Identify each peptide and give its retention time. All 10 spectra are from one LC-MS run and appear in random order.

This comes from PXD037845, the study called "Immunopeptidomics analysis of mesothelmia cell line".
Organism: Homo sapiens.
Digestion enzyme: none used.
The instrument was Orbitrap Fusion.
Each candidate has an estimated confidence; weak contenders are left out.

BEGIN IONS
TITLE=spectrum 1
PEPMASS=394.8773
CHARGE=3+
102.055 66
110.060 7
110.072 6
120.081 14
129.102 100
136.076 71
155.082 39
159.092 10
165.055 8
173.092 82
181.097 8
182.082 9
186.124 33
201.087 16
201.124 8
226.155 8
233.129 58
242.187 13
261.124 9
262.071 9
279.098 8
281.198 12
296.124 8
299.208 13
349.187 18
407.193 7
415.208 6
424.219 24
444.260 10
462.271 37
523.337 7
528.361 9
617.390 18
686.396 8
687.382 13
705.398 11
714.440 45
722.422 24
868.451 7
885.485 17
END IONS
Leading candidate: AEPYGKIKNY, probability 0.99
Explained peaks: 102.055 imm(E); 136.076 imm(Y); 173.092 a(2); 182.082 y(1); 201.087 b(2); 279.098 y(2)-NH3; 296.124 y(2); 299.208 int GKI; 349.187 int YGK; 407.193 y(3)-NH3; 424.219 y(3); 462.271 int YGKI; 705.398 y(6)-NH3; 722.422 y(6); 868.451 y(7)-NH3; 885.485 y(7)
Retention time: 29.1 min

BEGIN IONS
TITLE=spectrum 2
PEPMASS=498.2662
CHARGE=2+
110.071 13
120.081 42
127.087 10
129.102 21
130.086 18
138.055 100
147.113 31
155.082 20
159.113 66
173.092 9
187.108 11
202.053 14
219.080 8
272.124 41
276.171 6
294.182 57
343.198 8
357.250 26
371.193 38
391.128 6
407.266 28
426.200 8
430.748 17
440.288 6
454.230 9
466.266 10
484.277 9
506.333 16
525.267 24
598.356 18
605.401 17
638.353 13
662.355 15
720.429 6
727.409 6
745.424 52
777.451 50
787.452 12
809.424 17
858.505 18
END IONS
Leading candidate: AM[Oxidation]GDVVIFK, probability 0.99
Explained peaks: 120.081 imm(F); 129.102 y(1)-H2O; 130.086 y(1)-NH3; 147.113 y(1); 155.082 b(2)-CH4SO; 219.080 b(2); 272.124 int GDV; 276.171 y(2)-H2O; 294.182 y(2); 371.193 int GDVV; 391.128 b(4); 407.266 y(3); 426.200 b(5)-CH4SO; 454.230 y(8)-NH3 2+; 466.266 precursor-CH4SO 2+; 506.333 y(4); 525.267 b(6)-CH4SO; 605.401 y(5); 638.353 b(7)-CH4SO; 720.429 y(6); 777.451 y(7)
Retention time: 45.9 min

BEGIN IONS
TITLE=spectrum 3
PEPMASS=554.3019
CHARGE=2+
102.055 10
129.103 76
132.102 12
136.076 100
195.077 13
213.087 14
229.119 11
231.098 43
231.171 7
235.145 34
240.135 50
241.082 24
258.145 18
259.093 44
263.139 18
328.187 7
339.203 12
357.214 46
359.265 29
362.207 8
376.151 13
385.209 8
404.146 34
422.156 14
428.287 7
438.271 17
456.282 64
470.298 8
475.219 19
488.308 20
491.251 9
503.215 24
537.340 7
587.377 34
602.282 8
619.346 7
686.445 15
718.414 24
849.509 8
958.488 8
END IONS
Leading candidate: EEYVVEKVL, probability 0.99
Explained peaks: 102.055 a(1); 132.102 y(1); 136.076 imm(Y); 229.119 int VE; 231.098 a(2); 231.171 y(2); 235.145 int YV-CO; 240.135 int EK-H2O; 241.082 b(2)-H2O; 258.145 int EK; 259.093 b(2); 263.139 int YV; 328.187 int VVE; 339.203 int VEK-H2O; 357.214 int VEK; 359.265 y(3); 362.207 int YVV; 404.146 b(3)-H2O; 422.156 b(3); 456.282 int VVEK; 470.298 y(4)-H2O; 488.308 y(4); 491.251 int EYVV; 503.215 b(4)-H2O; 587.377 y(5); 602.282 b(5)-H2O; 686.445 y(6); 849.509 y(7); 958.488 b(8)-H2O
Retention time: 57.9 min

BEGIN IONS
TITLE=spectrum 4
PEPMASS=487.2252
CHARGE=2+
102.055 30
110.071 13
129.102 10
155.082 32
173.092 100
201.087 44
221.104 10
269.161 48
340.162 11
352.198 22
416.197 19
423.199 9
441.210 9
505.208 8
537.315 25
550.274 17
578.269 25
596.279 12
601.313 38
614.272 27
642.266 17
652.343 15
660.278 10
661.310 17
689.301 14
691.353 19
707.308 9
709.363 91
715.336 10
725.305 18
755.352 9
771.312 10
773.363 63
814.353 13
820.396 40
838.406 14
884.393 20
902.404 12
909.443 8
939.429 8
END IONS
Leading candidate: AEGDGKM[Oxidation]HI, probability 0.99
Explained peaks: 102.055 imm(E); 110.071 imm(H); 173.092 a(2); 201.087 b(2); 269.161 y(2); 352.198 y(3)-CH4SO; 416.197 y(3); 537.315 y(5)-CH4SO; 601.313 y(5); 652.343 y(6)-CH4SO; 709.363 y(7)-CH4SO; 755.352 y(7)-H2O; 773.363 y(7); 838.406 y(8)-CH4SO; 884.393 y(8)-H2O; 902.404 y(8)
Retention time: 19.0 min

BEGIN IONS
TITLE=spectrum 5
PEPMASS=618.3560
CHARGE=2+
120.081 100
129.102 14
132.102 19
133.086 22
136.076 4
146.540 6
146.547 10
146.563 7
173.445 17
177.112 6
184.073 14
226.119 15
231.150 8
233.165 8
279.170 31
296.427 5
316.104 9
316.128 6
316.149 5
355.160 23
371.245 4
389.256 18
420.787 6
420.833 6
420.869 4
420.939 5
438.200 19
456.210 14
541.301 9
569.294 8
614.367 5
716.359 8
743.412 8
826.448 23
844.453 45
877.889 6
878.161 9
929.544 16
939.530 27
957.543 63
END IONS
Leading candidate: KLFPQETLFL, probability 0.99
Explained peaks: 120.081 imm(F); 132.102 y(1); 226.119 int PQ; 279.170 y(2); 355.160 int PQE; 371.245 b(3)-H2O; 389.256 b(3); 456.210 int PQET; 569.294 int PQETL; 614.367 b(5); 716.359 int PQETLF; 743.412 b(6); 826.448 b(7)-H2O; 844.453 b(7); 929.544 a(8); 939.530 b(8)-H2O; 957.543 b(8)
Retention time: 111.1 min

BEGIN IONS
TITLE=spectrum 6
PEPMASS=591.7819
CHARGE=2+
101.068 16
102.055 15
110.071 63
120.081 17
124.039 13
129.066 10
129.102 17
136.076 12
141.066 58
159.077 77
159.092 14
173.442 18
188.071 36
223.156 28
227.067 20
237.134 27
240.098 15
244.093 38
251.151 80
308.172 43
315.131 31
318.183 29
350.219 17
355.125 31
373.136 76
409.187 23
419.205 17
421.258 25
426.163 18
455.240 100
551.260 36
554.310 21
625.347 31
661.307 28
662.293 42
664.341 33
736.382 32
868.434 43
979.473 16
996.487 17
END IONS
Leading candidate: GEQDQAVHLW, probability 0.99
Explained peaks: 102.055 imm(E); 110.071 imm(H); 159.077 a(2); 159.092 imm(W); 308.172 int AVH; 315.131 b(3); 318.183 y(2); 350.219 int VHL; 355.125 int EQD-H2O; 373.136 int EQD; 421.258 int AVHL; 455.240 y(3); 554.310 y(4); 625.347 y(5); 736.382 y(6)-NH3; 868.434 y(7); 979.473 y(8)-NH3; 996.487 y(8)
Retention time: 57.2 min

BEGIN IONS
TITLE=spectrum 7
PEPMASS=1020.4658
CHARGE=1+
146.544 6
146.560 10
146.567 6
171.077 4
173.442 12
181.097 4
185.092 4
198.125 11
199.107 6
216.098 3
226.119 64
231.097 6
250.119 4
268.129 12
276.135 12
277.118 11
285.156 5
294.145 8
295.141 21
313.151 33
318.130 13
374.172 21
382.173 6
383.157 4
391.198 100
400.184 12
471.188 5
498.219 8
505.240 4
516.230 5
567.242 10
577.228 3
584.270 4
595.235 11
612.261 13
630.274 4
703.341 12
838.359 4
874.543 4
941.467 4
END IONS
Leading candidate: TESPTNPQF, probability 0.99
Explained peaks: 231.097 b(2); 276.135 y(2)-H2O; 294.145 y(2); 295.141 int PTN-H2O; 313.151 int PTN; 318.130 b(3); 391.198 y(3); 400.184 int SPTN; 498.219 b(5)-H2O; 505.240 y(4); 516.230 b(5); 612.261 b(6)-H2O; 630.274 b(6); 703.341 y(6); 838.359 b(8)-NH3
Retention time: 45.0 min

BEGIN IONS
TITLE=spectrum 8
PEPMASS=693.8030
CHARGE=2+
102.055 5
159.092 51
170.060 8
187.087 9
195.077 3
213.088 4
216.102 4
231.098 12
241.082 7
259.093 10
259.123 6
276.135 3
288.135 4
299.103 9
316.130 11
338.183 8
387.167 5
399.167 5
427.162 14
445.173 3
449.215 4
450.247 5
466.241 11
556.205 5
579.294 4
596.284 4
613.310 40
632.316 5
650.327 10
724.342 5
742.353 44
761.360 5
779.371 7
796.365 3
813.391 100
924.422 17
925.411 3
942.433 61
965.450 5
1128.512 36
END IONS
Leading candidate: EEWEAEFQRY, probability 0.99
Explained peaks: 102.055 a(1); 159.092 imm(W); 231.098 a(2); 241.082 b(2)-H2O; 259.093 b(2); 276.135 int FQ; 288.135 int EW-CO; 316.130 int EW; 338.183 y(2); 387.167 int WEA; 427.162 b(3)-H2O; 445.173 b(3); 449.215 y(3)-NH3; 466.241 y(3); 556.205 b(4)-H2O; 596.284 y(4)-NH3; 613.310 y(4); 724.342 y(5)-H2O; 742.353 y(5); 796.365 y(6)-NH3; 813.391 y(6); 924.422 y(7)-H2O; 925.411 y(7)-NH3; 942.433 y(7); 1128.512 y(8)
Retention time: 64.4 min

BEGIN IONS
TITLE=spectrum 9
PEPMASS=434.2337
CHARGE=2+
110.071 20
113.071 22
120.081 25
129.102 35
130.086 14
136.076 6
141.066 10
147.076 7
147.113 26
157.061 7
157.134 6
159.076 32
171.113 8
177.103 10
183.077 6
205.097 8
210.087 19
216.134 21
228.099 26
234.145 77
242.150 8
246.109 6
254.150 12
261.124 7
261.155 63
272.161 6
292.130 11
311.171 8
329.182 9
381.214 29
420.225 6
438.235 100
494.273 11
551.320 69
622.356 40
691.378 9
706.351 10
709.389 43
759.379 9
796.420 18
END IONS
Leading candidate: ASSALGFSK, probability 0.99
Explained peaks: 120.081 imm(F); 129.102 y(1)-H2O; 130.086 y(1)-NH3; 141.066 b(2)-H2O; 147.113 y(1); 159.076 b(2); 171.113 int LG; 177.103 int GF-CO; 205.097 int GF; 216.134 y(2)-H2O; 228.099 b(3)-H2O; 234.145 y(2); 242.150 int ALG; 246.109 b(3); 254.150 int SAL-H2O; 272.161 int SAL; 292.130 int GFS; 329.182 int SALG; 381.214 y(3); 420.225 y(4)-H2O; 438.235 y(4); 551.320 y(5); 622.356 y(6); 691.378 y(7)-H2O; 709.389 y(7); 796.420 y(8)
Retention time: 30.4 min

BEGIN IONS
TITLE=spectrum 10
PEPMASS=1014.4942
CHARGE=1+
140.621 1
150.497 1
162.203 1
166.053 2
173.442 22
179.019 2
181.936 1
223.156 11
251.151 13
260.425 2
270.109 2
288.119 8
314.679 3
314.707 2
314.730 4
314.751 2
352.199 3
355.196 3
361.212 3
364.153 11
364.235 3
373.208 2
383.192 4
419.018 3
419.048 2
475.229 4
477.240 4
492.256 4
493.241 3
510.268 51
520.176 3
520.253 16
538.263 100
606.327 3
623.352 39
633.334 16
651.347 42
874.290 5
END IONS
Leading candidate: GETIHIPTM[Oxidation], probability 0.98
Explained peaks: 166.053 y(1); 223.156 int IH-CO; 251.151 int IH; 288.119 b(3); 352.199 int TIH; 364.153 y(3); 364.235 int IHI; 383.192 b(4)-H2O; 477.240 y(4); 510.268 a(5); 520.253 b(5)-H2O; 538.263 b(5); 623.352 a(6); 633.334 b(6)-H2O; 651.347 b(6)
Retention time: 42.5 min